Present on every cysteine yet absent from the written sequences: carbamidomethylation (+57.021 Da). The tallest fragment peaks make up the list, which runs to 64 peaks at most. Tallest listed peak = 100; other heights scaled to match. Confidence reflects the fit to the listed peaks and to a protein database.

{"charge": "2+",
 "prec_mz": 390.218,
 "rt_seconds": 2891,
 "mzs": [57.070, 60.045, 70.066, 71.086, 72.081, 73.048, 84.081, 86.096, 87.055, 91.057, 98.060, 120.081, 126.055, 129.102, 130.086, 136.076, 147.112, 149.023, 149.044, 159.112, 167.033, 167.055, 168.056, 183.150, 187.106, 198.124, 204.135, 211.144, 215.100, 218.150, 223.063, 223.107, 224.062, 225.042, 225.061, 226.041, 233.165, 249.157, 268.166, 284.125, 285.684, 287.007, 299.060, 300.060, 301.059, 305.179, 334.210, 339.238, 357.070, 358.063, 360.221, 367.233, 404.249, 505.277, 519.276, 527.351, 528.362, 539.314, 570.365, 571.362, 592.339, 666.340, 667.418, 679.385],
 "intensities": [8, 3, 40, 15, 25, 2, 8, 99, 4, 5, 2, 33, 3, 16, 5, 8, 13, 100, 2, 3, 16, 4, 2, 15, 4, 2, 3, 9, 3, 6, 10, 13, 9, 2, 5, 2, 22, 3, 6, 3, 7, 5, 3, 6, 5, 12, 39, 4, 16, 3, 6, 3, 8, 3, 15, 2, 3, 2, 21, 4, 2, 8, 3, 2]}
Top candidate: LFDVSAK
Conf.: secure
Elemental formula: C36H58N8O11
Intensity explained: 38%
Bonds covered: 6 of 6
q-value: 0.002
Taxon: Saccharomyces cerevisiae
Residues the ladder does not order: none
Fragment assignments:
60.045,imm(S)
72.081,imm(V)
84.081,imm(K-NH3)
86.096,imm(L/I)
120.081,imm(F)
129.102,y1-H2O
130.086,y1-NH3
147.112,y1
218.150,y2
233.165,a2
305.179,y3
404.249,y4
519.276,y5
666.340,y6

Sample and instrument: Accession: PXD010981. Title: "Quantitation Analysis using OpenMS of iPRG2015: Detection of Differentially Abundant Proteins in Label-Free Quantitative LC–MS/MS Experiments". The sample derives from Saccharomyces cerevisiae. The sample: strain: S288c (ATCC 204508); material: tryptic digest of whole cells with spiked-in protein digests; spike-in mixture: sample 1. Proteolytic enzyme: trypsin. Run on Q Exactive, fragmented with HCD.